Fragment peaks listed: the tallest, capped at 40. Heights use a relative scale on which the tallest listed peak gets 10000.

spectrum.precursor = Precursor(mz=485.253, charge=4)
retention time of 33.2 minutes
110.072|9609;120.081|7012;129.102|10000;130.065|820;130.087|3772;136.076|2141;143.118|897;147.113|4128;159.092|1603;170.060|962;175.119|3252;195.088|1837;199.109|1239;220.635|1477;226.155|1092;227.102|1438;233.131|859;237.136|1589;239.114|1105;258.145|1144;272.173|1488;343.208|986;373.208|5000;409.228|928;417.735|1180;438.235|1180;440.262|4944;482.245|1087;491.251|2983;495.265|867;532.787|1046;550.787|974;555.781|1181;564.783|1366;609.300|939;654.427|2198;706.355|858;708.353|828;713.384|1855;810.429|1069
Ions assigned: 110.072 = imm H, 120.081 = imm F, 129.102 = y_1-H2O, 130.087 = y_1-NH3, 147.113 = y_1, 199.109 = int(PT), 226.155 = int(PK), 227.102 = int(PE), 239.114 = b_2, 258.145 = y_2-H2O, 373.208 = y_3, 417.735 = b_7 2+, 438.235 = int(PPKD), 482.245 = b_8-H2O 2+, 491.251 = b_8 2+, 555.781 = b_9-H2O 2+, 564.783 = b_9 2+, 713.384 = y_6, 810.429 = y_7
Suggested sequence: HTQIRPTM(+15.99)FPPKDPEK
Assignment confidence: 90%
Next best: none found
Modifications: oxidation on M8 | Explained intensity: 65% | Bonds covered: 7 of 15 | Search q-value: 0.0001 | Source protein: RNA cytosine C(5)-methyltransferase NSUN2 (NSUN2, Q08J23) | Residues: 385-400 | Species: Homo sapiens | Neutral mass: 1936.983 Da

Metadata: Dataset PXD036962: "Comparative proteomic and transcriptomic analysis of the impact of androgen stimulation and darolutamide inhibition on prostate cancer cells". Organism(s): Homo sapiens. Sample details: strain: VCaP; material: prostate cancer cell line. The proteins were cleaved with trypsin. The instrument in this experiment was Q Exactive Plus; ions were fragmented by HCD.